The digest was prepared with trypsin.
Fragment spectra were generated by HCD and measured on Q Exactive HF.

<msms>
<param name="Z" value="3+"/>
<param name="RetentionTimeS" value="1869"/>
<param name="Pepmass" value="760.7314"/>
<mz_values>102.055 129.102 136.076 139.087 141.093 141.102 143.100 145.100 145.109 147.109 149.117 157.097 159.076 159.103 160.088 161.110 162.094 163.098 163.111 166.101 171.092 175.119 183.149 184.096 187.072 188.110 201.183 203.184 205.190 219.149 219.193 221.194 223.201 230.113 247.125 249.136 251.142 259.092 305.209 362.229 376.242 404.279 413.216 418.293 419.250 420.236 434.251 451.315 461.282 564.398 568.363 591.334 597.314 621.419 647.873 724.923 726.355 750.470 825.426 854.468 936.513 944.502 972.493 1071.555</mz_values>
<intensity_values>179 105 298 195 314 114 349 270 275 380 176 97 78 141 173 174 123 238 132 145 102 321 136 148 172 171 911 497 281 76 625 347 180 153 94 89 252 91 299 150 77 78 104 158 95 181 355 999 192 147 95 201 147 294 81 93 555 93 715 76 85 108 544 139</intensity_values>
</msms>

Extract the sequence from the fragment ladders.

Neutral mass 2279.172 Da (precursor m/z 760.7314, 3+).

y series read C-terminus first; origin at water plus a proton (19.018):
y1 451.315: +432.297 = K(+304.21)
y2 564.398: +113.083 = L/I
y3 621.419: +57.021 = G
y4 750.470: +129.051 = E
Beyond the last y ion, up to the whole peptide (MH+): 1529.71 = residues left unassigned

b series from the N-terminal end, starting value H+ (1.007):
b1 434.251: +433.244 = E with the terminal +304.21
b2 597.314: +163.063 = Y
b3 726.355: +129.041 = E
b4 825.426: +99.071 = V
b5 972.493: +147.067 = F
b6 1071.555: +99.062 = V

Between the cleavages of b 1071.555 and y 750.470, by the precursor mass: 459.16 = residues left unassigned

Putting the steps together: (itraq8)-EYEVFV<459.16>EGLK(itraq8). This is not a full sequence. Mass does not tell L from I, so L stands for either.

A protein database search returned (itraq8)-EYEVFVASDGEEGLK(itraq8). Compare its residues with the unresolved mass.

459.16 = ASDGE (calculated 459.160)
Its calculated mass is 2279.178 Da, and the precursor gives 2279.172.

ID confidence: secure, 99%
Peak identities:
102.055 → imm E
136.076 → imm Y
305.209 → tag ion
434.251 → b1
451.315 → y1
564.398 → y2
597.314 → b2
621.419 → y3
726.355 → b3
750.470 → y4
825.426 → b4
936.513 → y6
944.502 → a5
972.493 → b5
1071.555 → b6